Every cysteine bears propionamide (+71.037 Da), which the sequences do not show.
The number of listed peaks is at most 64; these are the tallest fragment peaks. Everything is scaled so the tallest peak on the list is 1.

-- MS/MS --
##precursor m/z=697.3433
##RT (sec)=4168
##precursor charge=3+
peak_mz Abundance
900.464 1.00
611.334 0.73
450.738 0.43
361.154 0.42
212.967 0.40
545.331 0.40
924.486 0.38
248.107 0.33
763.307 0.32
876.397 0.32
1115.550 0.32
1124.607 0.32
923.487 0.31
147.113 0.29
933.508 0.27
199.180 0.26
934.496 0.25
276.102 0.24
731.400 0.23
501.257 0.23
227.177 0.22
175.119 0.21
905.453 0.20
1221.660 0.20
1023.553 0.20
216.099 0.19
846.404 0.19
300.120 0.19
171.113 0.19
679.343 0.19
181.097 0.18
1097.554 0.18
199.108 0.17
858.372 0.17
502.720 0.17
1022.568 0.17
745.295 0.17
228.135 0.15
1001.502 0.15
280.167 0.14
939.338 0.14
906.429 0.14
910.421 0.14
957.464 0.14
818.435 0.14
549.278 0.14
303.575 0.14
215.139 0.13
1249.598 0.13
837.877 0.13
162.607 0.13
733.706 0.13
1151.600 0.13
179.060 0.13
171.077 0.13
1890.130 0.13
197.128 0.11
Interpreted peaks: 147.113 -> y1 | 545.331 -> y5 | 900.464 -> y8 | 450.738 -> y8++ | 1001.502 -> y9 | 501.257 -> y9++ | 1115.550 -> y10 | 276.102 -> b2 | 763.307 -> b7 | 876.397 -> b8 | 1097.554 -> y10-H2O | 549.278 -> y10-H2O++ | 745.295 -> b7-H2O | 858.372 -> b8-H2O | 957.464 -> b9-H2O | 248.107 -> a2 | 228.135 -> internal-GGL
Peptide call: TCEMGGLLVNTPEEPTLSK (prob. 90%)
Mods: only the fixed ones
Formula: C88H148N22O32S2
Precursor error: +0.4 ppm
Bond coverage: 8 of 18
Organism: Bos taurus
Precursor neutral mass: 2089.008 Da

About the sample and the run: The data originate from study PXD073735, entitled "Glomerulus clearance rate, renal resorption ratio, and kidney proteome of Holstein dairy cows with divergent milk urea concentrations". Species of origin: Bos taurus. Digested with trypsin. The data come from Q Exactive HF.